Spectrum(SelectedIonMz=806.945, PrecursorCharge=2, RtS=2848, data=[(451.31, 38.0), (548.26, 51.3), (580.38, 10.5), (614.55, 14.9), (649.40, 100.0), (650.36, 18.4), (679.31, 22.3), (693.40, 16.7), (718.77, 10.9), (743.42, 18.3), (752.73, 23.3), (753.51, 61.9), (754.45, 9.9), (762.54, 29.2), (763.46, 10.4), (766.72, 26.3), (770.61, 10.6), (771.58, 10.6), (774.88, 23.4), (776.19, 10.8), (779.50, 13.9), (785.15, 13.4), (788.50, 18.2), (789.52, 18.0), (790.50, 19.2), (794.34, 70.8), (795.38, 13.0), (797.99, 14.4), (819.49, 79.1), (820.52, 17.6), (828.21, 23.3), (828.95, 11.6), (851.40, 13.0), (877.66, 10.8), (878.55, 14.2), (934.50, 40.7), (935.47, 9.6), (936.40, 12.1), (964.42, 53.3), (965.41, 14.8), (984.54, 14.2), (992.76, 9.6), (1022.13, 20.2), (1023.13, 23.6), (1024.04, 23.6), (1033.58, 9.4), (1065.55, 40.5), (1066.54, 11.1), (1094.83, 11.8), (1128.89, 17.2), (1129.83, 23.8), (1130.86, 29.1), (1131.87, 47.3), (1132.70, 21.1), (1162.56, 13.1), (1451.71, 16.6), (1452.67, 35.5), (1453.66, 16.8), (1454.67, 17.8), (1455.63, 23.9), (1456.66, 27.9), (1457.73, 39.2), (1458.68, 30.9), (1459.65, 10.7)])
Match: [+304.2071]-GADMN[+0.9840]GLPTK[+304.2071], almost certain
Elemental formula: C57[13C]14H119N13[15N]4O22S
Matched intensity: 44%
Measured neutral mass: 1611.875 Da
Stretches of unproven order: G1-D3, P8-T9
Peak labels: 451.31 = y1 +K[+304.2071], 649.40 = y3 +PT, 762.54 = y4 +L, 819.49 = y5 +G, 934.50 = y6 +N[+0.9840], 1065.55 = y7 +M, 548.26 = b3 +[+304.2071]-GAD, 679.31 = b4 +M, 794.34 = b5 +N[+0.9840], 851.40 = b6 +G, 964.42 = b7 +L, 1162.56 = b9 +PT, 936.40 = a7, 797.99 = prec-H2O 2+, 650.36 = y3 13C, 763.46 = y4 13C, 795.38 = b5 13C, 820.52 = y5 13C, 935.47 = y6 13C, 965.41 = b7 13C, 1066.54 = y7 13C

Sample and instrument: Species: Homo sapiens. Recorded for this sample: material: retina (macular punch inferior to fovea); mixed in multiplex: post-mortem interval 12 h and 18 h, 7 donors; fraction: high pH fraction 22% acetonitrile. The protein sample was treated with trypsin for digestion. Acquired on Orbitrap Eclipse with CID. Fragment masses are of low resolution, good to about 0.5 m/z.